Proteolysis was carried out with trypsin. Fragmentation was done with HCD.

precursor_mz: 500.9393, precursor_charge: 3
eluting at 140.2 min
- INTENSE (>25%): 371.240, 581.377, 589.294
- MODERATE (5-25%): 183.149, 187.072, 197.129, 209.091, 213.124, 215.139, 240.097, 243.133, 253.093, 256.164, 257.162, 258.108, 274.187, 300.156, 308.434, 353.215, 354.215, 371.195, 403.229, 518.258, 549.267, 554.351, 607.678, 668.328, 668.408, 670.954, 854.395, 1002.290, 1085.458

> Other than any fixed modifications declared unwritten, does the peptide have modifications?
Modifications to report: none.

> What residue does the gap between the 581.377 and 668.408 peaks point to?
The peaks are 87.031 apart, matching serine (S) with residue mass 87.032.

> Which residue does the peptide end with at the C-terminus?
The residue is arginine (R).

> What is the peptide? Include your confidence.
QEIIDSFSPLPVR
Confidence in the match: 99%

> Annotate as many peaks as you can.
y2 +VR (274.19) | y3 +P (371.24) | y5 +PL (581.38) | y6 +S (668.41) | b2 +QE (258.11) | b3 +I (371.20) | y2-NH3 (257.16) | y3-NH3 (354.22) | b2-H2O (240.10) | b6-H2O (668.33) | internal PV (197.13) | internal EI-CO (215.14) | internal EI (243.13)

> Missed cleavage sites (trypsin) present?
No site was missed.

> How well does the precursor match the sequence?
Compared with the calculated m/z (500.9401), the error amounts to -1.5 ppm.

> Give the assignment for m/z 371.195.
The peak at m/z 371.195 belongs to b3, i.e. the first 3 residues (QEI), charge 1+.